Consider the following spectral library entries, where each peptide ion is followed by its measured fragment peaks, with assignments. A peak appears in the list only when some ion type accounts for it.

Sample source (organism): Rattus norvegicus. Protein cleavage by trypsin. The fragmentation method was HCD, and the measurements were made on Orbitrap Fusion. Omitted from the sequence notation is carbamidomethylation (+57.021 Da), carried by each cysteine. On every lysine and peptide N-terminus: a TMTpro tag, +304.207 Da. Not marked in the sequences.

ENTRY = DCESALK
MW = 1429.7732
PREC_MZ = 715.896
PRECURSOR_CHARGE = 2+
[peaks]
    x=451.320 y=999 = y1
    x=420.242 y=718 = b1
    x=867.384 y=602 = b5
    x=796.348 y=436 = b4
    x=305.215 y=432 = cleaved tag
    x=564.405 y=427 = y2
    x=709.315 y=390 = b3
    x=980.469 y=365 = b6
    x=722.474 y=328 = y4
    x=1011.546 y=277 = y6
    x=681.321 y=207 = a3
    x=839.389 y=188 = a5
    x=849.374 y=177 = b5-H2O
    x=635.442 y=169 = y3
    x=778.335 y=166 = b4-H2O
    x=580.273 y=145 = b2
    x=952.473 y=129 = a6
    x=768.354 y=89 = a4
    x=552.277 y=89 = a2
    x=290.081 y=82 = internal CE
    x=851.515 y=77 = y5
P(correct): 0.99

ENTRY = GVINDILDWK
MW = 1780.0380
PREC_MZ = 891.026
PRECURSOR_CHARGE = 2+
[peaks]
    x=803.458 y=999 = b5
    x=637.399 y=865 = y2
    x=451.320 y=841 = y1
    x=461.304 y=713 = b2
    x=362.236 y=672 = b1
    x=433.309 y=377 = a2
    x=574.388 y=336 = b3
    x=1144.652 y=326 = b8
    x=305.214 y=281 = cleaved tag
    x=916.542 y=253 = b6
    x=752.425 y=248 = y3
    x=688.431 y=179 = b4
    x=1029.627 y=171 = b7
    x=978.595 y=155 = y5
    x=865.510 y=127 = y4
    x=343.161 y=116 = internal IND
    x=546.393 y=88 = a3
    x=159.092 y=84 = immonium W
P(correct): 0.99

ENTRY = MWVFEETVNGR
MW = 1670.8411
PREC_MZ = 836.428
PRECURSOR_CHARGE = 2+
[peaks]
    x=305.215 y=999 = cleaved tag
    x=436.255 y=932 = b1
    x=721.404 y=639 = b3
    x=175.119 y=629 = y1
    x=546.300 y=620 = y5
    x=120.081 y=467 = immonium F
    x=622.334 y=467 = b2
    x=675.342 y=429 = y6
    x=158.093 y=320 = y1-NH3
    x=408.261 y=319 = a1
    x=329.157 y=313 = y3-NH3
    x=1236.601 y=300 = y10
    x=594.339 y=259 = a2
    x=951.454 y=255 = y8
    x=445.252 y=185 = y4
    x=868.469 y=173 = b4
    x=232.141 y=142 = y2
P(correct): 0.99

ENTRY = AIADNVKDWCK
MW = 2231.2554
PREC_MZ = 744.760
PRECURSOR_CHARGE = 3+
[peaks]
    x=376.252 y=999 = b1
    x=797.430 y=602 = y3
    x=305.214 y=550 = cleaved tag
    x=675.400 y=534 = b4
    x=489.336 y=441 = b2
    x=451.320 y=425 = y1
    x=611.351 y=371 = y2
    x=789.443 y=304 = b5
    x=348.257 y=265 = a1
    x=912.457 y=254 = y4
    x=560.373 y=253 = b3
    x=888.512 y=195 = b6
    x=761.448 y=175 = a5
    x=718.925 y=153 = b8^2 M+1
    x=718.424 y=136 = b8^2
    x=548.337 y=109 = internal KD
    x=461.341 y=96 = a2
    x=672.883 y=73 = y5^2
    x=860.518 y=60 = a6
P(correct): 0.99

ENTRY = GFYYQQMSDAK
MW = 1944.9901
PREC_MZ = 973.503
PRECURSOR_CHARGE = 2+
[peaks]
    x=509.305 y=999 = b2
    x=522.358 y=924 = y2
    x=672.368 y=837 = b3
    x=362.236 y=619 = b1
    x=451.320 y=569 = y1
    x=835.431 y=447 = b4
    x=481.310 y=442 = a2
    x=305.215 y=432 = cleaved tag
    x=644.373 y=408 = a3
    x=963.490 y=361 = b5
    x=1091.549 y=299 = b6
    x=1424.649 y=237 = b9
    x=807.437 y=226 = a4
    x=724.415 y=186 = y4
    x=855.457 y=139 = y5
    x=637.385 y=110 = y3
    x=136.076 y=109 = immonium Y
    x=120.081 y=105 = immonium F
    x=966.487 y=71 = y6-NH3
P(correct): 0.99